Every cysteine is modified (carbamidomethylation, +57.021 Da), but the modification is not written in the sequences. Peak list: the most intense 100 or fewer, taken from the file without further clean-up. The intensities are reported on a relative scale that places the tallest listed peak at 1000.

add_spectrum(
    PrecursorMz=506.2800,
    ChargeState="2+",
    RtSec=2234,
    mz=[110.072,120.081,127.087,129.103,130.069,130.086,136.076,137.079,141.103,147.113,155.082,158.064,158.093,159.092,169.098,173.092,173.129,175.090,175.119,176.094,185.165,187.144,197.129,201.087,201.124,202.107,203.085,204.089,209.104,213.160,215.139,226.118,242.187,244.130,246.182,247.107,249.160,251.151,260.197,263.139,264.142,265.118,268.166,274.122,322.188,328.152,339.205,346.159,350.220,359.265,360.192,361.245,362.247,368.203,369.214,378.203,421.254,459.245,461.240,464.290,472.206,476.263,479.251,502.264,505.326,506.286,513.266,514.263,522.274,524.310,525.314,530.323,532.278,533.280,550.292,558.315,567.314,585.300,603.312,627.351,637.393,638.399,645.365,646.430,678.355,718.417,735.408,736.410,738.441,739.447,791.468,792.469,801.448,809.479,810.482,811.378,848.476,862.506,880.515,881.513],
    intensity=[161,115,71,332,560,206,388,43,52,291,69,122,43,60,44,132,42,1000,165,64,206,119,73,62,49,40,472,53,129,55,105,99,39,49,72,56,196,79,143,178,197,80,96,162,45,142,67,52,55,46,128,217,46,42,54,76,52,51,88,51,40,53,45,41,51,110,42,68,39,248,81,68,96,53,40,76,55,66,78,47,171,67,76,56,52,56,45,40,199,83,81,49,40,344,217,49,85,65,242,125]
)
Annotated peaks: y1 +K (147.113), y2 +I (260.197), y3 +T (361.245), y4 +Y (524.310), y5 +L (637.393), y6 +T (738.441), y7 +A (809.479), y8 +A (880.515), b2 +MA (203.085), b3 +A (274.122), y1-H2O (129.103), y1-NH3 (130.086), y2-H2O (242.187), y7-H2O (791.468), y8-H2O (862.506), a2 (175.090), int(AAT-H2O) (226.118), int(AAT) (244.130), int(TLY-H2O) (360.192), int(TLY) (378.203), int(TLYT) (479.251), imm Y (136.076), imm Y isotope (137.079), a2 isotope (176.094), b2 isotope (204.089), y3 isotope (362.247), y4 isotope (525.314), y5 isotope (638.399), y6 isotope (739.447), y7-H2O isotope (792.469), y7 isotope (810.482), y8 isotope (881.513)
Likeliest peptide: MAATLYTIK
Estimated probability: 99%
Molecular formula: C46H78N10O13S; Calculated monoisotopic mass: 1010.5471 Da; Mass error: -1.6 ppm; Intensity explained: 51%; Source protein: Purine nucleoside phosphorylase LACC1 (LACC1, Q8IV20); Protein positions: 84-92; Measured neutral mass: 1010.545 Da

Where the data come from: Organism: Homo sapiens. Fragmentation | HCD.